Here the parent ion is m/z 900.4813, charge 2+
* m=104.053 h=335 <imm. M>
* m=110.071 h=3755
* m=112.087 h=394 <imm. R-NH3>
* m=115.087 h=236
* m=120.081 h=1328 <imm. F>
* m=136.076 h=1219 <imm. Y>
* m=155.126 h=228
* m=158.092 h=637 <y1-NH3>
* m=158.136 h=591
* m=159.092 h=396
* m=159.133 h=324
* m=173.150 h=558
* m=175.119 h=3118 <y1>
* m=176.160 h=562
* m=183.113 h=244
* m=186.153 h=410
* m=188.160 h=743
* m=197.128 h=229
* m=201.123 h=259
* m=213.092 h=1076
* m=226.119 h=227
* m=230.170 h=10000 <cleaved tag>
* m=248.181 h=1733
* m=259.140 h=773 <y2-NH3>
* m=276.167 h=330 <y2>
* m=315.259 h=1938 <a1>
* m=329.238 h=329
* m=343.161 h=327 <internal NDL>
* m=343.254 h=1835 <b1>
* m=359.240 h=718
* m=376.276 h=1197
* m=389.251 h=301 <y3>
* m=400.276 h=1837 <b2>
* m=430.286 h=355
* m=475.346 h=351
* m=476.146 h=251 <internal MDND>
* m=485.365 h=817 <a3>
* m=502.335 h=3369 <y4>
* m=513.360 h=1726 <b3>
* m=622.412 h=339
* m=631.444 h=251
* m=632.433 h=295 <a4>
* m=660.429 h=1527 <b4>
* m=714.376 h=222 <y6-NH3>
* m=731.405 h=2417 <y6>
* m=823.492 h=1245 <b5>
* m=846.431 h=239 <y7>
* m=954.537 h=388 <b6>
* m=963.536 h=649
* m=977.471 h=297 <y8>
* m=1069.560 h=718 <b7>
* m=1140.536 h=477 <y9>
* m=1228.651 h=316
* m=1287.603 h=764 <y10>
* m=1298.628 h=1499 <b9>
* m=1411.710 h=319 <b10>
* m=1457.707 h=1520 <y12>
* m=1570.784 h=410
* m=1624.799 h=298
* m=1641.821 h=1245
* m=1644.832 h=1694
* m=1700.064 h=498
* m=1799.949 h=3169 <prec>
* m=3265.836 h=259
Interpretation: [TMT6plex]-IGLFYMDNDLITR, confident, 99%
Formula: C79[13C]4H131N18[15N]O23S
Matched intensity: 69%
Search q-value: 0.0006
Taxon: Homo sapiens
Order not fixed by the main ion series: N8-D9

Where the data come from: The sample derives from Homo sapiens. Sample details: material: esophageal biopsy; multiplexed: Barrett's esophagus, paired adjacent normal and non-Barrett's control biopsies. The digestion used trypsin. Analysis was carried out on Q Exactive HF-X. Fragment peaks have been charge-reduced to 1+ wherever their charge could be determined.